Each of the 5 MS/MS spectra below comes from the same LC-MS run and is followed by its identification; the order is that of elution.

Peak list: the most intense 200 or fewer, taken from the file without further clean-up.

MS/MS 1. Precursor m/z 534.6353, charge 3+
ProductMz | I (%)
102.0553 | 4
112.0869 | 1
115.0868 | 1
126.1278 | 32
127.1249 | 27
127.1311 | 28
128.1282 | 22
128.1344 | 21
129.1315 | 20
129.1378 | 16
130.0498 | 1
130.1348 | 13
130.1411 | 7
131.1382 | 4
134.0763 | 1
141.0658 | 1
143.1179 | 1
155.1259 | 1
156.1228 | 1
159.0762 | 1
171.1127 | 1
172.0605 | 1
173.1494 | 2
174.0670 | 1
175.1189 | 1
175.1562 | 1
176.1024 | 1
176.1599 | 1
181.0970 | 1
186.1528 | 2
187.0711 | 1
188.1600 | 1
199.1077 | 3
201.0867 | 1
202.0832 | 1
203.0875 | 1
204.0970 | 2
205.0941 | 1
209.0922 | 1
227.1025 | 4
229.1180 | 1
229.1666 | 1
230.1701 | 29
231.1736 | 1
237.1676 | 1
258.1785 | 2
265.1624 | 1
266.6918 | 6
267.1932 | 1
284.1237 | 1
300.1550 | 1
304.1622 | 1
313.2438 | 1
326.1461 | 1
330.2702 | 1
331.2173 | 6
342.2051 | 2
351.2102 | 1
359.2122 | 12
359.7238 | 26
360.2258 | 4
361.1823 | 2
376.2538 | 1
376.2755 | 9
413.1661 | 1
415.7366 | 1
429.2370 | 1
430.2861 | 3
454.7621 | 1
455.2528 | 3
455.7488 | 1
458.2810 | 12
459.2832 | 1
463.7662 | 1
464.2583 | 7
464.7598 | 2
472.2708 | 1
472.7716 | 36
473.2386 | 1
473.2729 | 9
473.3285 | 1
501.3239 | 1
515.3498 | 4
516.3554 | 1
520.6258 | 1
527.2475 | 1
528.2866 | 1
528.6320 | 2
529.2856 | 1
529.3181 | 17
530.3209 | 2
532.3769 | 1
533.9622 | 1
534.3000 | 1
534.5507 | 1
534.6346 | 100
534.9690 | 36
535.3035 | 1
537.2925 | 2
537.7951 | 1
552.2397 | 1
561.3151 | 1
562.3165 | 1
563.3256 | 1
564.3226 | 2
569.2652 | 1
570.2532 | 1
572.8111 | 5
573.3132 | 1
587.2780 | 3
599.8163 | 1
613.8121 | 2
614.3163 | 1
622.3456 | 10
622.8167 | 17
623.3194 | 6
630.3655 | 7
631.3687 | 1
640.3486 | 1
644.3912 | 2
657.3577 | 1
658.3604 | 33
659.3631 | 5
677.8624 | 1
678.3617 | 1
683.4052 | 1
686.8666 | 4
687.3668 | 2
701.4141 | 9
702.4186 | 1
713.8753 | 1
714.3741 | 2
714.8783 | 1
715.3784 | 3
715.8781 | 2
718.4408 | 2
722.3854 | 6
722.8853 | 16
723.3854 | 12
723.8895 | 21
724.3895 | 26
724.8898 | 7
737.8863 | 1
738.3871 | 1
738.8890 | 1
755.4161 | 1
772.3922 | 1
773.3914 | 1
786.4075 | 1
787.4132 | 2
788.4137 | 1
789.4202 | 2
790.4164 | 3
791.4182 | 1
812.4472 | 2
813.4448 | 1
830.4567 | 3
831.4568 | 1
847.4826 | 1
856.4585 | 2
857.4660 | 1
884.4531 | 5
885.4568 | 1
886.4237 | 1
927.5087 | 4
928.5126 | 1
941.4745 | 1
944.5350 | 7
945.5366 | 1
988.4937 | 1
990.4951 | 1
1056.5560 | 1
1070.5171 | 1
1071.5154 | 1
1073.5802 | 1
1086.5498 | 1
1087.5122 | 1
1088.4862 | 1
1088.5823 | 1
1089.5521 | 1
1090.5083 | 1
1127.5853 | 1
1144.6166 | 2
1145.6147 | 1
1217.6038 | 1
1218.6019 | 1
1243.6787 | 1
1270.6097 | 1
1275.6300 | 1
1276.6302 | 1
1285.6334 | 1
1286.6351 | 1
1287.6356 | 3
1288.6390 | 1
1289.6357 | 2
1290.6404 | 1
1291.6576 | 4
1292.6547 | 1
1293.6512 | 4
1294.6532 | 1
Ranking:
- [+229.1629]-EVAEPEGERK[+229.1629], almost certain
Modified residues: a TMT 6/10/11-plex tag on the N-terminus and a TMT 6/10/11-plex tag on K10
Measured neutral mass: 1600.884 Da
Labelled peaks:
376.2755,y1
532.3769,y2
266.6918,y2²⁺
718.4408,y4
359.7238,y4²⁺
847.4826,y5
944.5350,y6
472.7716,y6²⁺
1073.5802,y7
537.2925,y7²⁺
1144.6166,y8
572.8111,y8²⁺
1243.6787,y9
622.3456,y9²⁺
359.2122,b1
458.2810,b2
529.3181,b3
658.3604,b4
755.4161,b5
884.4531,b6
941.4745,b7
1070.5171,b8
613.8121,b9²⁺
515.3498,y2-NH3
258.1785,y2-NH3²⁺
644.3912,y3-NH3
701.4141,y4-NH3
351.2102,y4-NH3²⁺
830.4567,y5-NH3
927.5087,y6-NH3
463.7662,y6-H2O²⁺
464.2583,y6-NH3²⁺
1056.5560,y7-NH3
528.2866,y7-H2O²⁺
1127.5853,y8-NH3
640.3486,b4-H2O
430.2861,a2
501.3239,a3
630.3655,a4
856.4585,a6
528.6320,precursor-H2O³⁺
534.6346,precursor³⁺
143.1179,int VA-CO
159.0762,int EG-CO
171.1127,int VA
187.0711,int EG
199.1077,int EP-CO
201.0867,int AE
209.0922,int EP-H2O
227.1025,int EP
284.1237,int PEG
300.1550,int VAE
413.1661,int EPEG
569.2652,int PEGER
102.0553,imm. E
112.0869,imm. R-NH3
230.1701,tag ion
126.1278,reporter ion
127.1249,reporter ion
127.1311,reporter ion
128.1282,reporter ion
128.1344,reporter ion
129.1315,reporter ion
129.1378,reporter ion
130.1348,reporter ion
130.1411,reporter ion
131.1382,reporter ion
231.1736,tag ion isotope
267.1932,y2²⁺ isotope
360.2258,y4²⁺ isotope
459.2832,b2 isotope
464.7598,y6-NH3²⁺ isotope
473.2729,y6²⁺ isotope
516.3554,y2-NH3 isotope
530.3209,b3 isotope
534.9690,precursor³⁺ isotope
535.3035,precursor³⁺ 2nd isotope
537.7951,y7²⁺ isotope
573.3132,y8²⁺ isotope
614.3163,b9²⁺ isotope
631.3687,a4 isotope
659.3631,b4 isotope
702.4186,y4-NH3 isotope
831.4568,y5-NH3 isotope
857.4660,a6 isotope
885.4568,b6 isotope
928.5126,y6-NH3 isotope
945.5366,y6 isotope
1071.5154,b8 isotope
1145.6147,y8 isotope

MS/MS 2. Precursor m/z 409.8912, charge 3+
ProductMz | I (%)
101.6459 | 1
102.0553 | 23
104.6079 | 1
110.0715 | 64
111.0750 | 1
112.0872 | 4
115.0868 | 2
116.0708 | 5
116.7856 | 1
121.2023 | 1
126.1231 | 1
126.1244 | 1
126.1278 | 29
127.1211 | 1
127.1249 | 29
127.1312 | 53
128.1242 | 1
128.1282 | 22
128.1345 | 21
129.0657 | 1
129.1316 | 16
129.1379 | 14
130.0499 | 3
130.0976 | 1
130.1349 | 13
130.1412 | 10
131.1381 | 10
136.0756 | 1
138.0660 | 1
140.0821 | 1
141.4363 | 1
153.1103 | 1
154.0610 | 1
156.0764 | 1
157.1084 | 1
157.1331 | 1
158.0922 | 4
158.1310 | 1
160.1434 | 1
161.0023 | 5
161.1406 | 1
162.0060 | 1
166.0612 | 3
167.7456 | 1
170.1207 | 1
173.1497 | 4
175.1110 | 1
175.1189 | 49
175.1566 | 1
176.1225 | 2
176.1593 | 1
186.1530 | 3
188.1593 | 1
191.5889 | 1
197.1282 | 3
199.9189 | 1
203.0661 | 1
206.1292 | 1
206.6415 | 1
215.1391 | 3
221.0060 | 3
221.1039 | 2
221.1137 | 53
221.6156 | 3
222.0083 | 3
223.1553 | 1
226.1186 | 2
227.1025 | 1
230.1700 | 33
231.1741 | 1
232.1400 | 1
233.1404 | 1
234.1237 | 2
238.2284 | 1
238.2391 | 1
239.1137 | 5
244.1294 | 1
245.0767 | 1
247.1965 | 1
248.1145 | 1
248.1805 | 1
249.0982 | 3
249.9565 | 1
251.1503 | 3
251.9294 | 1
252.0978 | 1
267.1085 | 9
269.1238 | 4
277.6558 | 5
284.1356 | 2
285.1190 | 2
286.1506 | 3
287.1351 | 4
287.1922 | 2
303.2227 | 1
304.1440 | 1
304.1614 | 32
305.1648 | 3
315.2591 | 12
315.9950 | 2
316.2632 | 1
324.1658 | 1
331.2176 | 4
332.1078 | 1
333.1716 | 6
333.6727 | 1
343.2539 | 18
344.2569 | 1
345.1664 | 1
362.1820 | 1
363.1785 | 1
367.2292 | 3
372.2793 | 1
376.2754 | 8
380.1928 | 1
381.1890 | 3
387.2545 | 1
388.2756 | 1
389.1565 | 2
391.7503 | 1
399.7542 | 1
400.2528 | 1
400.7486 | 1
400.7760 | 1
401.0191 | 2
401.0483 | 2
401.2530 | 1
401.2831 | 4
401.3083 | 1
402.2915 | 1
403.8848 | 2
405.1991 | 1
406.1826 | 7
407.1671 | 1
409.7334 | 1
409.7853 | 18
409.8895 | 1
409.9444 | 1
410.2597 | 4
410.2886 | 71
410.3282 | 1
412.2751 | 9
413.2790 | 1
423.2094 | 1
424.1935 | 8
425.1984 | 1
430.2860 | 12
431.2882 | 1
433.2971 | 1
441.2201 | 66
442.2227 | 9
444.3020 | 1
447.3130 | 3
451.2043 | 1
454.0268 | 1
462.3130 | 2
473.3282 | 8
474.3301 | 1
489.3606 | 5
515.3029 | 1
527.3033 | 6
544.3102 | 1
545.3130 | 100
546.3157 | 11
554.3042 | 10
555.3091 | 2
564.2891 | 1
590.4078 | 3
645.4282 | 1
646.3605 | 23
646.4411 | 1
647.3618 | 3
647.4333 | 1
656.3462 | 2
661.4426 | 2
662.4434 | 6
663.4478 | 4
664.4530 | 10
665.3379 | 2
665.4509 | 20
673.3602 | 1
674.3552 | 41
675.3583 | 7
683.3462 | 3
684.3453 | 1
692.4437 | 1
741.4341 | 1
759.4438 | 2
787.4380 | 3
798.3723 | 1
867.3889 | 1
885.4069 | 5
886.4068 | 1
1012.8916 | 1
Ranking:
- [+229.1629]-ISDEIHER, almost certain
Modified residues: a TMT 6/10/11-plex tag on the N-terminus
Measured neutral mass: 1226.652 Da
Labelled peaks:
175.1189,y1
304.1614,y2
441.2201,y3
221.1137,y3²⁺
554.3042,y4
277.6558,y4²⁺
683.3462,y5
798.3723,y6
885.4069,y7
343.2539,b1
430.2860,b2
545.3130,b3
674.3552,b4
787.4380,b5
157.1084,y1-H2O
158.0922,y1-NH3
286.1506,y2-H2O
287.1351,y2-NH3
423.2094,y3-H2O
424.1935,y3-NH3
665.3379,y5-H2O
333.1716,y5-H2O²⁺
867.3889,y7-H2O
412.2751,b2-H2O
527.3033,b3-H2O
656.3462,b4-H2O
315.2591,a1
402.2915,a2
646.3605,a4
759.4438,a5
403.8848,precursor-H2O³⁺
409.8895,precursor³⁺
203.0661,int SD
223.1553,int IH-CO
239.1137,int HE-CO
245.0767,int DE
249.0982,int HE-H2O
251.1503,int IH
267.1085,int HE
332.1078,int SDE
362.1820,int EIH-H2O
380.1928,int EIH
102.0553,imm. E
110.0715,imm. H
112.0872,imm. R-NH3
230.1700,tag ion
126.1231,reporter ion
126.1244,reporter ion
126.1278,reporter ion
127.1211,reporter ion
127.1249,reporter ion
127.1312,reporter ion
128.1242,reporter ion
128.1282,reporter ion
128.1345,reporter ion
129.1316,reporter ion
129.1379,reporter ion
130.1349,reporter ion
130.1412,reporter ion
131.1381,reporter ion
111.0750,imm. H isotope
176.1225,y1 isotope
221.6156,y3²⁺ isotope
231.1741,tag ion isotope
305.1648,y2 isotope
316.2632,a1 isotope
333.6727,y5-H2O²⁺ isotope
344.2569,b1 isotope
413.2790,b2-H2O isotope
425.1984,y3-NH3 isotope
431.2882,b2 isotope
442.2227,y3 isotope
546.3157,b3 isotope
555.3091,y4 isotope
647.3618,a4 isotope
675.3583,b4 isotope
684.3453,y5 isotope
886.4068,y7 isotope

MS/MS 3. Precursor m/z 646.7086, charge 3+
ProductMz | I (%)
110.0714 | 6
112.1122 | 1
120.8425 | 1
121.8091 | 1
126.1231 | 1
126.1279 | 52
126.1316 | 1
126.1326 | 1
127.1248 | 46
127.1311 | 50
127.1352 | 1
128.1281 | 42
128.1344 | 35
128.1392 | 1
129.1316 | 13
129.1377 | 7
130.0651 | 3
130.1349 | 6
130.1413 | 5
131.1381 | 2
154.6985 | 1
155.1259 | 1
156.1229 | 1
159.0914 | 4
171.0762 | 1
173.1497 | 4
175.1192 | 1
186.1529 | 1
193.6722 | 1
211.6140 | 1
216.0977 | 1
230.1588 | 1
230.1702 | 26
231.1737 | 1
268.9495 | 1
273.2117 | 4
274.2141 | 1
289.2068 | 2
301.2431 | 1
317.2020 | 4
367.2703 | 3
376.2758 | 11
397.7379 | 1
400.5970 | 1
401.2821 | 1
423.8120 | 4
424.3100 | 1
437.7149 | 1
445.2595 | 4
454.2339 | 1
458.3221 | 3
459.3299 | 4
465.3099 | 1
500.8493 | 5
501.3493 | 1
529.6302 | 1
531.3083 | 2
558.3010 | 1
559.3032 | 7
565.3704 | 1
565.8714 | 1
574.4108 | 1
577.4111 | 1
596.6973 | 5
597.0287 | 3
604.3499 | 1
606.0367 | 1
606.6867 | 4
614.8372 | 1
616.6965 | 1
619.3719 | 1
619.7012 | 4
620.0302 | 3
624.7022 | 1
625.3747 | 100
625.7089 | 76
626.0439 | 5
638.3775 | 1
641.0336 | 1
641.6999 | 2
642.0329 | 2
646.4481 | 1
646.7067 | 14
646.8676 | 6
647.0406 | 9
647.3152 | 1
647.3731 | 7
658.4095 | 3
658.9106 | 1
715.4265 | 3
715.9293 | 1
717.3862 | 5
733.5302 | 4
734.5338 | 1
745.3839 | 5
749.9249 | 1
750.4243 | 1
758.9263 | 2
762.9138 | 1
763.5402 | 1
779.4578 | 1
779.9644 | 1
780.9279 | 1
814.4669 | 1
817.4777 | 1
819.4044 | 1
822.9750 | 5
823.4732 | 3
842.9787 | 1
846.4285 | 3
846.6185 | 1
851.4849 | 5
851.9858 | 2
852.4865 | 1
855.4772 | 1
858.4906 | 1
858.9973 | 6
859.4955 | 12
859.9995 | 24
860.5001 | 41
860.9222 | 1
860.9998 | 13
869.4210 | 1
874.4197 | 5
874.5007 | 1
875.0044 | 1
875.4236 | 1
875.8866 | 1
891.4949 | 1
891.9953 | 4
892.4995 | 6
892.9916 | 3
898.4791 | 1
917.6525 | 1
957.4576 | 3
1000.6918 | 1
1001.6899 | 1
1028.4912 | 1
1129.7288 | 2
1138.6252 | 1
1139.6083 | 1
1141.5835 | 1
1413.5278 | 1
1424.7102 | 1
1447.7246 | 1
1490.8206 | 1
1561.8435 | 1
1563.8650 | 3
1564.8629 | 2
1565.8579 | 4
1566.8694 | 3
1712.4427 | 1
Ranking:
- [+229.1629]-SQNWEM[+15.9949]AIK[+229.1629]K[+229.1629], almost certain
Modified residues: a TMT 6/10/11-plex tag on the N-terminus, oxidation on M6, a TMT 6/10/11-plex tag on K9 and a TMT 6/10/11-plex tag on K10
Measured neutral mass: 1937.104 Da
Labelled peaks:
376.2758,y1
733.5302,y2
367.2703,y2²⁺
846.6185,y3
423.8120,y3²⁺
917.6525,y4
459.3299,y4²⁺
317.2020,b1
445.2595,b2
559.3032,b3
745.3839,b4
874.4197,b5
1000.6918,y5-CH4SO
1129.7288,y6-CH4SO
957.4576,b6-CH4SO
1141.5835,b8-CH4SO
289.2068,a1
531.3083,a3
717.3862,a4
846.4285,a5
625.3747,precursor-CH4SO³⁺
641.0336,precursor-NH3³⁺
646.7067,precursor³⁺
159.0914,imm. W
230.1702,tag ion
126.1231,reporter ion
126.1279,reporter ion
126.1316,reporter ion
126.1326,reporter ion
127.1248,reporter ion
127.1311,reporter ion
127.1352,reporter ion
128.1281,reporter ion
128.1344,reporter ion
128.1392,reporter ion
129.1316,reporter ion
129.1377,reporter ion
130.1349,reporter ion
130.1413,reporter ion
131.1381,reporter ion
231.1737,tag ion isotope
424.3100,y3²⁺ isotope
625.7089,precursor-CH4SO³⁺ isotope
626.0439,precursor-CH4SO³⁺ 2nd isotope
647.0406,precursor³⁺ isotope
647.3731,precursor³⁺ 2nd isotope
734.5338,y2 isotope
875.4236,b5 isotope
1001.6899,y5-CH4SO isotope

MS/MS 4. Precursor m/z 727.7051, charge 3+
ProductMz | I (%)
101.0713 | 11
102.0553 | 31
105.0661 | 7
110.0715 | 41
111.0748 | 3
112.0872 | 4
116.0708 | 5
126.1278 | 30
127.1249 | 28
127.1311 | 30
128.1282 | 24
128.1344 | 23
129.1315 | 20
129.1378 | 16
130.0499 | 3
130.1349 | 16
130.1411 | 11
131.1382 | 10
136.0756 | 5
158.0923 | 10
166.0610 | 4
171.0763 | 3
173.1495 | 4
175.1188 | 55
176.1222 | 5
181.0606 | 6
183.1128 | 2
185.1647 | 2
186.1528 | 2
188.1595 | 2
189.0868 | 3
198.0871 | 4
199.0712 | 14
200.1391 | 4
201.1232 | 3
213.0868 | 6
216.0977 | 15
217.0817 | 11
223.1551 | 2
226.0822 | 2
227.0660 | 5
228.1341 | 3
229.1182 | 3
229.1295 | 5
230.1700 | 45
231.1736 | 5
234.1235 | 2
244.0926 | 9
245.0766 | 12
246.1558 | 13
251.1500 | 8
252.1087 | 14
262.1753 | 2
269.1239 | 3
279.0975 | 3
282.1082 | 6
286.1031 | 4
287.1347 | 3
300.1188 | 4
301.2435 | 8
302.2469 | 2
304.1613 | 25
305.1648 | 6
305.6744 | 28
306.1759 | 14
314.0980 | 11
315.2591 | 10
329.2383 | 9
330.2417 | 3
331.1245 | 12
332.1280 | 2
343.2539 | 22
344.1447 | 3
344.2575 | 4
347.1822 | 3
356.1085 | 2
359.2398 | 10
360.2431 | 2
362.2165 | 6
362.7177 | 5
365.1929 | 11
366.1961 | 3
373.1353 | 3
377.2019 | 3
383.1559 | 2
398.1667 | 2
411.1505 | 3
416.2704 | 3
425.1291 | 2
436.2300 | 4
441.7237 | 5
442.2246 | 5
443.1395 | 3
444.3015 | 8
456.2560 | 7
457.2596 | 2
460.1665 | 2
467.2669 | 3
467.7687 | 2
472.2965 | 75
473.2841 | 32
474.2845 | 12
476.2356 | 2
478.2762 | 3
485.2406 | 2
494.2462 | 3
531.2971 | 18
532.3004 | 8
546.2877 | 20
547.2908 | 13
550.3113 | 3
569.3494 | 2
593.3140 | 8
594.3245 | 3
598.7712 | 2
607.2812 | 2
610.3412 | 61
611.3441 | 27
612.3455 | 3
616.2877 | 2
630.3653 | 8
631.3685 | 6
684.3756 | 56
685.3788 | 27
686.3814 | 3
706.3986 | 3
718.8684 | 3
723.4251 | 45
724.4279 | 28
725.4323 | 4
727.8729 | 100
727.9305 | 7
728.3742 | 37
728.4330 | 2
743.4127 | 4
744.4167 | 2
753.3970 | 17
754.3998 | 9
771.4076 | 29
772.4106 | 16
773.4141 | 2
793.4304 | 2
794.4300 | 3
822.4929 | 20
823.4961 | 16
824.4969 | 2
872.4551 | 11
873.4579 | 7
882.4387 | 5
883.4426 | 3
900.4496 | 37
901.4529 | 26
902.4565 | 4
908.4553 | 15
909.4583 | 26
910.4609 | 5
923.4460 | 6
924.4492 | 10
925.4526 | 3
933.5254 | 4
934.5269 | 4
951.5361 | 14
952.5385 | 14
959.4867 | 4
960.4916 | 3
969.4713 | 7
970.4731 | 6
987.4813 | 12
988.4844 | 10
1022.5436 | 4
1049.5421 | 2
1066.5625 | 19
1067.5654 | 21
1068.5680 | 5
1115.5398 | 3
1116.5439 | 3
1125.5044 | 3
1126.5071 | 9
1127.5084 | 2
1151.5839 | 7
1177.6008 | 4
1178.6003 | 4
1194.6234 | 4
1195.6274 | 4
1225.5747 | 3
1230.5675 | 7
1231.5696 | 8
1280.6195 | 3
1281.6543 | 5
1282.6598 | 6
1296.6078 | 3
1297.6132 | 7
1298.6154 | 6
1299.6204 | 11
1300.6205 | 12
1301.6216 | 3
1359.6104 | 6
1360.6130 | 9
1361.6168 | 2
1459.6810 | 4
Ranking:
- [+229.1629]-IEPDSESQDEVIHNIAR, almost certain
Modified residues: a TMT 6/10/11-plex tag on the N-terminus
Measured neutral mass: 2180.093 Da
Labelled peaks:
175.1188,y1
246.1558,y2
359.2398,y3
473.2841,y4
610.3412,y5
305.6744,y5²⁺
723.4251,y6
362.2165,y6²⁺
822.4929,y7
951.5361,y8
1066.5625,y9
1194.6234,y10
1281.6543,y11
343.2539,b1
472.2965,b2
569.3494,b3
684.3756,b4
771.4076,b5
900.4496,b6
987.4813,b7
1115.5398,b8
1230.5675,b9
1359.6104,b10
158.0923,y1-NH3
229.1295,y2-NH3
456.2560,y4-NH3
593.3140,y5-NH3
706.3986,y6-NH3
933.5254,y8-H2O
467.2669,y8-H2O²⁺
1049.5421,y9-NH3
1177.6008,y10-NH3
753.3970,b5-H2O
882.4387,b6-H2O
969.4713,b7-H2O
315.2591,a1
444.3015,a2
743.4127,a5
872.4551,a6
959.4867,a7
189.0868,int SE-CO
198.0871,int SQ-H2O
199.0712,int SE-H2O
200.1391,int NI-CO
201.1232,int EV-CO
213.0868,int PD
216.0977,int SQ
217.0817,int SE
223.1551,int IH-CO
227.0660,int DE-H2O
228.1341,int NI
229.1182,int EV
244.0926,int QD
245.0766,int DE
251.1500,int IH
252.1087,int HN
282.1082,int PDS-H2O
300.1188,int PDS
331.1245,int SQD
344.1447,int DEV
365.1929,int IHN
373.1353,int QDE
436.2300,int HNIA
460.1665,int ESQD
478.2762,int IHNI
101.0713,imm. Q
102.0553,imm. E
110.0715,imm. H
112.0872,imm. R-NH3
230.1700,tag ion
126.1278,reporter ion
127.1249,reporter ion
127.1311,reporter ion
128.1282,reporter ion
128.1344,reporter ion
129.1315,reporter ion
129.1378,reporter ion
130.1349,reporter ion
130.1411,reporter ion
131.1382,reporter ion
111.0748,imm. H isotope
176.1222,y1 isotope
231.1736,tag ion isotope
306.1759,y5²⁺ isotope
332.1280,int SQD isotope
344.2575,b1 isotope
360.2431,y3 isotope
362.7177,y6²⁺ isotope
366.1961,int IHN isotope
457.2596,y4-NH3 isotope
467.7687,y8-H2O²⁺ isotope
474.2845,y4 isotope
611.3441,y5 isotope
612.3455,y5 2nd isotope
685.3788,b4 isotope
686.3814,b4 2nd isotope
724.4279,y6 isotope
725.4323,y6 2nd isotope
744.4167,a5 isotope
754.3998,b5-H2O isotope
772.4106,b5 isotope
773.4141,b5 2nd isotope
823.4961,y7 isotope
824.4969,y7 2nd isotope
873.4579,a6 isotope
883.4426,b6-H2O isotope
901.4529,b6 isotope
902.4565,b6 2nd isotope
934.5269,y8-H2O isotope
952.5385,y8 isotope
960.4916,a7 isotope
970.4731,b7-H2O isotope
988.4844,b7 isotope
1067.5654,y9 isotope
1068.5680,y9 2nd isotope
1116.5439,b8 isotope
1178.6003,y10-NH3 isotope
1195.6274,y10 isotope
1231.5696,b9 isotope
1282.6598,y11 isotope
1360.6130,b10 isotope
1361.6168,b10 2nd isotope

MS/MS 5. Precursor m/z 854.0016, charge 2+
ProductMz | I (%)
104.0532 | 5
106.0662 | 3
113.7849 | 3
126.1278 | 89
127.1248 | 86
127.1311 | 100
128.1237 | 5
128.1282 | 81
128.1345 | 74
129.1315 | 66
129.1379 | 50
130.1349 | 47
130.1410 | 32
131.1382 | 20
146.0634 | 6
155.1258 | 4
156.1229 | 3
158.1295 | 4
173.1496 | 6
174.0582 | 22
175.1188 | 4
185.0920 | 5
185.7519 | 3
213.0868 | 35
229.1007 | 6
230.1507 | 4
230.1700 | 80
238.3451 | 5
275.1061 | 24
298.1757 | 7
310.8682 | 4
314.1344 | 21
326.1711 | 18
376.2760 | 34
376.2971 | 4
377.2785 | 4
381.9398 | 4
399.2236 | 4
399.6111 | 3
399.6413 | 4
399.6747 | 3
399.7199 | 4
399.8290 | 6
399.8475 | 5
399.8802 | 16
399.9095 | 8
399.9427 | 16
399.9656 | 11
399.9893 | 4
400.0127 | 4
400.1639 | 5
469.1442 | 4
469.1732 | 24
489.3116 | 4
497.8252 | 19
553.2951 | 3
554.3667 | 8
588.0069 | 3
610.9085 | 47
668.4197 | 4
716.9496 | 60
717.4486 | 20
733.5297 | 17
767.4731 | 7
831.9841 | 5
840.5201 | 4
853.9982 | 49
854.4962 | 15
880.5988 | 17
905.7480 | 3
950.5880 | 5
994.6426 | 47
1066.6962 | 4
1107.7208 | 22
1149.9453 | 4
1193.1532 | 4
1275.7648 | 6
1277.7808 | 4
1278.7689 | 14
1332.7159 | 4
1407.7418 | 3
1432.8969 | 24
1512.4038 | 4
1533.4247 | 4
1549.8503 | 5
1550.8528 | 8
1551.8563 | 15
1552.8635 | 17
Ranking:
- [+42.0106]-MTPDLLNFK[+229.1629]K[+229.1629], almost certain
Modified residues: acetylation on the N-terminus, a TMT 6/10/11-plex tag on K9 and a TMT 6/10/11-plex tag on K10
Measured neutral mass: 1705.989 Da
Labelled peaks:
376.2760,y1
733.5297,y2
880.5988,y3
994.6426,y4
1107.7208,y5
554.3667,y5²⁺
610.9085,y6²⁺
668.4197,y7²⁺
1432.8969,y8
716.9496,y8²⁺
767.4731,y9²⁺
174.0582,b1
275.1061,b2
469.1732,b4-H2O
146.0634,a1
853.9982,precursor²⁺
185.0920,int PD-CO
213.0868,int PD
314.1344,int TPD
326.1711,int PDL
553.2951,int PDLLN
104.0532,imm. M
230.1700,tag ion
126.1278,reporter ion
127.1248,reporter ion
127.1311,reporter ion
128.1237,reporter ion
128.1282,reporter ion
128.1345,reporter ion
129.1315,reporter ion
129.1379,reporter ion
130.1349,reporter ion
130.1410,reporter ion
131.1382,reporter ion
377.2785,y1 isotope
717.4486,y8²⁺ isotope
854.4962,precursor²⁺ isotope

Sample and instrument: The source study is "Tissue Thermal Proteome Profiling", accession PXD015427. In terms of species, the sample is from Rattus norvegicus. Enzymatic digestion was performed using trypsin. The mass spectrometer used was Q Exactive, with HCD as the fragmentation method.